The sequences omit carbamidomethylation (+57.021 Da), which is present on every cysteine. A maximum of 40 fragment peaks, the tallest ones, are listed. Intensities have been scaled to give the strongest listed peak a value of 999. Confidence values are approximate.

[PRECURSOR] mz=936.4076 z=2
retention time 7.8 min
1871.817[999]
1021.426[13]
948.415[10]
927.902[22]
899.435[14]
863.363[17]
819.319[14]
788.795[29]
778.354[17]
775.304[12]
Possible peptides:
* RQQYSDQDYHSSTEK 60%
Peaks accounted for: 778.354 -> b6 | 863.363 -> b14²⁺ | 927.902 -> precursor-NH3²⁺ | 948.415 -> y8-H2O | 1021.426 -> b8 | 1871.817 -> precursor

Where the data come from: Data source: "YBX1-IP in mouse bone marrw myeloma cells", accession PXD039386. The analysed material came from Mus musculus. Sample details: material: bone marrow myeloma cells; treatment: immunoprecipitation with anti-YBX1 antibody; extract: YBX1 immunoprecipitate, in-gel trypsin digest. enzyme=trypsin. Mass spectrometer Q Exactive HF, fragmentation CID.